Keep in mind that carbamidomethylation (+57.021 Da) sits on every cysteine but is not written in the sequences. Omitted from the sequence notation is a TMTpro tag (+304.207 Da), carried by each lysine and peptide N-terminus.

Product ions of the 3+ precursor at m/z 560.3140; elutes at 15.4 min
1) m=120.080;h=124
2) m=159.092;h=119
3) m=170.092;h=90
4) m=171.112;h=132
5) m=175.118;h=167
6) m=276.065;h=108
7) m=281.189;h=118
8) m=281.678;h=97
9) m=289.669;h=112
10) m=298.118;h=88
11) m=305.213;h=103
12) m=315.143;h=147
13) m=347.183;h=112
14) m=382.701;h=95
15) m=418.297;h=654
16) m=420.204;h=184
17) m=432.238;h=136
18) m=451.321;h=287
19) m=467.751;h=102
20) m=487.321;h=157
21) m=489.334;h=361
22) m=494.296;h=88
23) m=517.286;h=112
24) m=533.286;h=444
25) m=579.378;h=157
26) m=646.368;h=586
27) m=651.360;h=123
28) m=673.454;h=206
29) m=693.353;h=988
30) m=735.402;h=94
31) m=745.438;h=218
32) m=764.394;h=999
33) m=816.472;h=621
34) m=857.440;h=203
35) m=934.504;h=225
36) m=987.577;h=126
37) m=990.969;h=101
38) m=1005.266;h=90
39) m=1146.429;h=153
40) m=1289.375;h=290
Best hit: LCDAVAVLLNMR
Certainty: 0.99
Close rivals: n/a
Molecular formula: C66[13C]7H128N18[15N]2O20S2
Bond coverage: 9 of 11
Protein: Lanosterol synthase (LSS, P48449)
Location: 483-494
Fragment assignments:
1) m=120.080;h=124 unknown
2) m=159.092;h=119 unknown
3) m=170.092;h=90 unknown
4) m=171.112;h=132 int. AV
5) m=175.118;h=167 y1
6) m=276.065;h=108 int. CD
7) m=281.189;h=118 unknown
8) m=281.678;h=97 unknown
9) m=289.669;h=112 unknown
10) m=298.118;h=88 unknown
11) m=305.213;h=103 tag ion
12) m=315.143;h=147 unknown
13) m=347.183;h=112 unknown
14) m=382.701;h=95 unknown
15) m=418.297;h=654 b1
16) m=420.204;h=184 y3
17) m=432.238;h=136 unknown
18) m=451.321;h=287 unknown
19) m=467.751;h=102 unknown
20) m=487.321;h=157 unknown
21) m=489.334;h=361 unknown
22) m=494.296;h=88 unknown
23) m=517.286;h=112 unknown
24) m=533.286;h=444 y4
25) m=579.378;h=157 unknown
26) m=646.368;h=586 y5
27) m=651.360;h=123 unknown
28) m=673.454;h=206 unknown
29) m=693.353;h=988 b3
30) m=735.402;h=94 unknown
31) m=745.438;h=218 y6
32) m=764.394;h=999 b4
33) m=816.472;h=621 y7
34) m=857.440;h=203 unknown
35) m=934.504;h=225 b6
36) m=987.577;h=126 unknown
37) m=990.969;h=101 unknown
38) m=1005.266;h=90 unknown
39) m=1146.429;h=153 unknown
40) m=1289.375;h=290 unknown

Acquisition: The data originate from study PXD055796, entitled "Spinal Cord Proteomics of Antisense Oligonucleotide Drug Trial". The sample comes from Homo sapiens. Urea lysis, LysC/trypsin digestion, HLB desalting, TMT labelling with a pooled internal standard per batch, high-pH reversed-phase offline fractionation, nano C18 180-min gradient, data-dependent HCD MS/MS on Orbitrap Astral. Sample conditions: run type: fraction series; material: spinal cord tissue; extract: high-pH reversed-phase peptide fraction; fraction: 43. Proteolysis: trypsin. Mass spectrometer: Orbitrap Astral. Fragmentation method: HCD.